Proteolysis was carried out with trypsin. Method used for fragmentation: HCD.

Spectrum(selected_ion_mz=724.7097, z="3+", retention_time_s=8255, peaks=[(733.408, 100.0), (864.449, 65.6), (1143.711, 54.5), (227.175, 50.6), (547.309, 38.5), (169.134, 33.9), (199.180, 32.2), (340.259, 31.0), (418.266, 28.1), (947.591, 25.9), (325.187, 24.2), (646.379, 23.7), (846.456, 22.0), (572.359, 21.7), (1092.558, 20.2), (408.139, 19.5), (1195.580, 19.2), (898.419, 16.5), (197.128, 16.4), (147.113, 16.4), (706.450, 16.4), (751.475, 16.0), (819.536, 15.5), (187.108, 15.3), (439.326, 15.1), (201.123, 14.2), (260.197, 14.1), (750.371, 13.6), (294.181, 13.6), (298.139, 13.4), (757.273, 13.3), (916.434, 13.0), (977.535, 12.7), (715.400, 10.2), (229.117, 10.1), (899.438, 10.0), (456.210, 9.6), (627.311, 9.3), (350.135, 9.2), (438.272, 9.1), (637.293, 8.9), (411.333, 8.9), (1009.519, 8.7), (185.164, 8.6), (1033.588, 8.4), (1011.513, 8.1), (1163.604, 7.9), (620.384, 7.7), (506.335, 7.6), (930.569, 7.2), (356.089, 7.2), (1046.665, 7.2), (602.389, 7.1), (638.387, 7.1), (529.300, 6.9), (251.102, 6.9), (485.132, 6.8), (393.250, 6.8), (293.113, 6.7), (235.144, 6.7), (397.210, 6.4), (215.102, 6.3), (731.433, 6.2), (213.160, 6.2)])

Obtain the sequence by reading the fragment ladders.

Precursor neutral mass is 2171.107 Da (m/z 724.7097, charge state 3+).

y ions: C-terminus first, starting mass water plus a proton (19.018):
y1 147.113: +128.095 = K
y2 260.197: +113.084 = L/I
y4 418.266: +158.069 = a gap that could be A + S, or G + T
y5 547.309: +129.043 = E
y6 646.379: +99.070 = V
y7 733.408: +87.029 = S
y8 864.449: +131.041 = M
y9 977.535: +113.086 = L/I
y10 1092.558: +115.023 = D
y11 1163.604: +71.046 = A
MH+ exceeds the last y ion by 1008.51, corresponding to a gap (residues unknown)

Start at 1.007 (a proton) and follow the b series from the N-terminus:
b2 227.175: +226.168 = perhaps L/I + L/I
b3 340.259: +113.084 = L/I
b4 439.326: +99.067 = V
b5 602.389: +163.063 = Y
b6 731.433: +129.044 = E
b7 846.456: +115.023 = D
b8 1009.519: +163.063 = Y
b 1195.580: +186.061 = a gap that could be W, or A + D, or E + G

That gives <gap 226.168>LVYEDYADLMSVE<gap 158.069>LK; these steps do not settle the rest. Each L may be isoleucine.

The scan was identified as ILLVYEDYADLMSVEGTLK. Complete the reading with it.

226.168: IL, 226.168 by calculation
158.069: GT, 158.069 by calculation
Total: 2171.107 Da calculated, 2171.107 Da from the precursor.

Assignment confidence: 0.99
Peak labels:
733.408  y7+
864.449  y8+
227.175  b2+
547.309  y5+
199.180  a2+
340.259  b3+
418.266  y4+
646.379  y6+
846.456  b7+
1092.558  y10+
408.139  YED internal
1195.580  b10+
147.113  y1+
187.108  SV internal
439.326  b4+
201.123  y4-NH3++
260.197  y2+
977.535  y9+
715.400  y7-H2O+
229.117  DL internal
350.135  DYA internal
411.333  a4+
1009.519  b8+
185.164  LV-CO internal
1163.604  y11+
602.389  b5+
529.300  y5-H2O+
293.113  YE internal
731.433  b6+
213.160  LV internal
Apparently also in the isolation window: QSVATGTVDGIPVQLSLLVFK, charge 3, m/z 724.75; its peaks: y2+ 294.181, y3+ 393.250, y4+ 506.335, y6+ 706.450, y7+ 819.536, b10+ 916.434, y8+ 947.591, y9+ 1046.665, y10+ 1143.711